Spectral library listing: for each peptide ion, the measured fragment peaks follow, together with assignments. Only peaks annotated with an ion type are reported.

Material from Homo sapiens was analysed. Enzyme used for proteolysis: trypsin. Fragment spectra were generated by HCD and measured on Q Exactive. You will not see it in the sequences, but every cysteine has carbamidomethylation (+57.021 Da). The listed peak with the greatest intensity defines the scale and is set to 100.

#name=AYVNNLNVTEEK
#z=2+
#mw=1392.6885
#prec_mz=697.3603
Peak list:
129.10	34 <y(1)-H2O+>
130.09	8 <y(1)-NH3+>
136.08	67 <imm. Y>
147.11	19 <y(1)+>
200.14	9 <internal NL-CO>
207.12	100 <a(2)+>
214.12	15 <internal VN>
228.14	13 <internal NL>
235.11	88 <b(2)+>
258.15	9 <y(2)-H2O+>
276.16	15 <y(2)+>
328.17	7 <internal VNN>
334.18	8 <b(3)+>
342.18	7 <internal NNL>
387.19	10 <y(3)-H2O+>
405.20	9 <y(3)+>
441.25	5 <internal VNNL>
506.25	35 <y(4)+>
605.32	14 <y(5)+>
688.85	6 <prec-NH3++>
702.34	5 <y(6)-NH3+>
719.37	34 <y(6)+>
832.45	20 <y(7)+>
946.50	22 <y(8)+>
1043.52	9 <y(9)-NH3+>
1060.54	44 <y(9)+>
1159.62	20 <y(10)+>
//
Match probability: 0.99